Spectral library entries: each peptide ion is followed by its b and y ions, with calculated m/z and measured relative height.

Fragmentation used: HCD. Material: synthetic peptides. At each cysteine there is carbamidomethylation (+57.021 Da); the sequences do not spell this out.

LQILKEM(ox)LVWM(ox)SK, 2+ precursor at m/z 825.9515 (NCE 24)
147.113 109 y1
234.145 367 y2
242.150 887 b2
355.234 999 b3
381.180 254 y3
468.318 276 b4
567.260 864 y4
648.838 248 y10++
666.328 187 y5
705.380 671 y11++
725.456 166 b6
769.409 261 y12++
872.491 152 b7
926.447 188 y7
1055.490 540 y8
1084.643 590 b9
1183.585 460 y9
1270.723 152 b10
1296.669 414 y10
1409.753 381 y11
1417.758 114 b11

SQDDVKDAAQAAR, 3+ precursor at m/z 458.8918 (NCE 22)
175.119 8 y1
216.098 233 b2
223.130 18 y4++
246.156 19 y2
258.648 13 y5++
294.167 2 y6++
317.193 89 y3
331.125 28 b3
337.161 2 b6++
351.680 2 y7++
394.675 9 b7++
415.728 53 y8++
445.252 128 y4
446.152 29 b4
465.262 150 y9++
465.712 10 b9++
516.289 48 y5
522.775 104 y10++
529.741 14 b10++
545.220 25 b5
565.260 5 b11++
580.289 999 y11++
587.326 18 y6
644.318 26 y12++
673.315 2 b6
702.353 45 y7
788.342 8 b7
830.448 8 y8
859.379 16 b8
930.416 16 b9

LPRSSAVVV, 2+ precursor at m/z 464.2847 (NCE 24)
118.086 135 y1
211.144 1 b2
217.155 234 y2
306.677 8 b6++
316.223 3 y3
356.211 120 b7++
367.245 4 b3
405.745 117 b8++
407.743 2 y8++
541.309 3 b5
612.346 79 b6
711.415 999 b7
717.425 3 y7
810.483 353 b8
814.478 7 y8

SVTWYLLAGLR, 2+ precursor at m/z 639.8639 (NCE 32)
175.119 97 y1
187.108 236 b2
288.155 51 b3
288.203 13 y2
345.224 190 y3
416.262 290 y4
474.235 11 b4
529.346 364 y5
637.298 8 b5
642.430 557 y6
805.493 999 y7
991.572 361 y8
1092.620 399 y9

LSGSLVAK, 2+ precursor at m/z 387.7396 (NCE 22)
147.113 16 y1
201.123 238 b2
218.150 41 y2
258.145 6 b3
317.218 23 y3
331.198 12 y7++
345.177 11 b4
430.302 15 y4
458.261 3 b5
517.334 27 y5
557.329 4 b6
574.356 701 y6
628.366 1 b7
661.388 999 y7

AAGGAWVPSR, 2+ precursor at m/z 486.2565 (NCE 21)
143.081 254 b2
175.119 14 y1
200.103 82 b3
257.124 215 b4
262.151 17 y2
322.679 56 y5++
328.162 443 b5
358.198 32 y6++
359.204 887 y3
386.709 17 y7++
415.219 177 y8++
450.738 112 y9++
458.272 608 y4
514.241 266 b6
613.309 289 b7
644.352 999 y5
710.362 4 b8
715.389 177 y6
772.410 126 y7
829.432 632 y8
900.469 21 y9

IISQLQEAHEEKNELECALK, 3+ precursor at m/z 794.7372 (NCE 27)
147.113 23 y1
227.175 242 b2
260.197 8 y2
314.207 38 b3
331.234 15 y3
442.266 37 b4
491.265 28 y4
552.790 16 y9++
555.350 21 b5
575.299 4 b10++
617.311 15 y10++
620.307 18 y5
681.832 16 y11++
683.409 6 b6
703.867 7 b12++
733.391 21 y6
750.362 29 y12++
760.889 8 b13++
785.880 64 y13++
825.410 8 b14++
850.401 44 y14++
862.434 11 y7
883.488 5 b8
914.431 131 y15++
970.973 177 y16++
976.477 31 y8
1020.547 3 b9
1026.489 43 b17++
1035.002 63 y17++
1062.007 35 b18++
1078.518 999 y18++
1104.572 12 y9
1118.549 5 b19++
1135.060 83 y19++
1149.590 5 b10
1233.614 12 y10
1278.632 8 b11
1362.657 13 y11
1499.716 9 y12
1570.753 6 y13